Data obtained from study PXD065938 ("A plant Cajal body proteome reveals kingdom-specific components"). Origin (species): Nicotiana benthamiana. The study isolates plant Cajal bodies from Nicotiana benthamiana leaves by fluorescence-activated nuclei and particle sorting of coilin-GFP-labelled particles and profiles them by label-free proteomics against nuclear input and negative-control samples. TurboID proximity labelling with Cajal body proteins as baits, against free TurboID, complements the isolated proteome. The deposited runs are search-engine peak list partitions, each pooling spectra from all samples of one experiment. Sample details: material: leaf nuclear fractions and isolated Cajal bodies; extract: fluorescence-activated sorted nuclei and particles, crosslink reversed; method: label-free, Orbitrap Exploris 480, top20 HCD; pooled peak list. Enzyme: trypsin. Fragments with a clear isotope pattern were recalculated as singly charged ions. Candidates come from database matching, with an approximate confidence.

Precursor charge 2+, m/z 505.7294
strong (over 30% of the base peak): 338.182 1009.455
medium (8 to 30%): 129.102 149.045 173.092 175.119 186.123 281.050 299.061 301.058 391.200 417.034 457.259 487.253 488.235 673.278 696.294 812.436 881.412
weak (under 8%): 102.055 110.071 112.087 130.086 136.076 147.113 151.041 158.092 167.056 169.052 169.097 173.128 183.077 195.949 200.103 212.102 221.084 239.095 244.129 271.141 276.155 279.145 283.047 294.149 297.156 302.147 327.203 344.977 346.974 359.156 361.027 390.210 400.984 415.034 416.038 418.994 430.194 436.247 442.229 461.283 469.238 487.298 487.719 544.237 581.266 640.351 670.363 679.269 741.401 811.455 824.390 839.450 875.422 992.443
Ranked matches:
  [+42.0106]-SGKDQDYR 0.99
PTMs: acetylation on the N-terminus
Formula: C41H63N13O17
Theoretical neutral mass: 1009.4465 Da
Error: -2.2 ppm
Share of listed intensity explained: 23%
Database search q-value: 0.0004
Order taken from the database: Q5-D6
Explained peaks:
  102.055 a1
  112.087 Imm-R-17
  136.076 Imm-Y
  158.092 y1-17
  175.119 y1
  297.156 b3-18
  338.182 y2
  430.194 b4
  581.266 y4
  673.278 b6
  679.269 y5-17
  696.294 y5
  824.390 y6
  881.412 y7